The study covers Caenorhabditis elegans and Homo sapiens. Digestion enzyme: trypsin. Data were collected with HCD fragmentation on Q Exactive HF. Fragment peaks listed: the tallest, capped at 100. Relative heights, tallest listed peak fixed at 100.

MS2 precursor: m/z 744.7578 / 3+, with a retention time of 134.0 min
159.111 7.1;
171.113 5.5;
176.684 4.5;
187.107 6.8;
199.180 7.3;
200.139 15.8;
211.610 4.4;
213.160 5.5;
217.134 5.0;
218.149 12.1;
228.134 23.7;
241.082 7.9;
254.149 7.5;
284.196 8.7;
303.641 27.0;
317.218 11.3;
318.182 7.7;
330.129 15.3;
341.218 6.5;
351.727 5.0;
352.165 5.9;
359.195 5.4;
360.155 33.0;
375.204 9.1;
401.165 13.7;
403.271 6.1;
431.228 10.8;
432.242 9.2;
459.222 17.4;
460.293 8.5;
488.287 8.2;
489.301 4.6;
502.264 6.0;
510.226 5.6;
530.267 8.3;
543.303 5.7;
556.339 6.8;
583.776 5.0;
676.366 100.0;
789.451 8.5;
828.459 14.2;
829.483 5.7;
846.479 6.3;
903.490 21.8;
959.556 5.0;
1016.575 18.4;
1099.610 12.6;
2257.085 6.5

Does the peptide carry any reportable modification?
No, none to report.

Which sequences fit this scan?
1. FGIGLLSGTIASVINIPFDVAK (0.99)

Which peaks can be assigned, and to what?
159.111 is y3++; 171.113 is internal-GI; 187.107 is internal-SV; 200.139 is y2-H2O+; 213.160 is internal-VI; 218.149 is y2+; 228.134 is internal-IN; 284.196 is internal-IGL; 317.218 is y3+; 318.182 is b3+; 341.218 is internal-INI; 359.195 is internal-LSGT; 360.155 is internal-PFD; 375.204 is b4+; 432.242 is y4+; 459.222 is internal-PFDV; 460.293 is a5+; 488.287 is b5+; 676.366 is y6+; 789.451 is y7+; 828.459 is b9-H2O+; 846.479 is b9+; 903.490 is y8+; 959.556 is b10+; 1016.575 is y9+; 1099.610 is b12-H2O+

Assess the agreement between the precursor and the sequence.
The m/z calculates to 744.7595, so the error is -2.2 ppm.

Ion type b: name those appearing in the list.
b3, b4, b5, b9 and b10.

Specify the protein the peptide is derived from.
Mitochondrial 2-oxodicarboxylate carrier (SLC25A21, Q9BQT8, Homo sapiens), residues 211 to 232.

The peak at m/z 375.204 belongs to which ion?
m/z 375.204 is b4+: the first 4 residues (FGIG), charge 1+.